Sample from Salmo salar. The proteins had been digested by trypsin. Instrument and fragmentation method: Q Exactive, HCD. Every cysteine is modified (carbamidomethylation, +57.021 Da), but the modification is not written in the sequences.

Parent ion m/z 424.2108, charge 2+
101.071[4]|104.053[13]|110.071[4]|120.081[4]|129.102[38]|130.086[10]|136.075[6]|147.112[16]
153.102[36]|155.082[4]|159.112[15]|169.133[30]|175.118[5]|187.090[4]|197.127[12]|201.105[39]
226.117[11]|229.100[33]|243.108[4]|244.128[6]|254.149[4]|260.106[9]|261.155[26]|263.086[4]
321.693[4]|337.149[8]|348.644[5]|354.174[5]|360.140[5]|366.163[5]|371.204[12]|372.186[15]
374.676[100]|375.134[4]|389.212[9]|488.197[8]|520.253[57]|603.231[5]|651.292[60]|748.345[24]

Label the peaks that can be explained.
374.68 [y(6)++]; 651.29 [y(5)+]; 520.25 [y(4)+]; 201.11 [int(PM-CO)]; 129.10 [y(1)-H2O+]; 229.10 [int(PM)]; 169.13 [a(2)+]; 261.16 [y(2)+]; 748.35 [y(6)+]; 147.11 [y(1)+]; 372.19 [y(3)-NH3+]; 104.05 [immonium M]; 371.20 [y(3)-H2O+]; 197.13 [b(2)+]; 130.09 [y(1)-NH3+]; 260.11 [int(MQ)]; 389.21 [y(3)+]; 488.20 [int(PMMQ)]; 244.13 [y(2)-NH3+]; 360.14 [int(PMM)]; 366.16 [y(6)-NH3++]; 263.09 [int(MM)]; 101.07 [immonium Q]; 243.11 [int(QN)]

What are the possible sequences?
VPMMQNK
Match probability: 0.99

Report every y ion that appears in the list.
y1, y2, y3, y4, y5 and y6.

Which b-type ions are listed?
b2.

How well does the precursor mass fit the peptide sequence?
Using the theoretical m/z of 424.2119, one obtains an error of -2.5 ppm.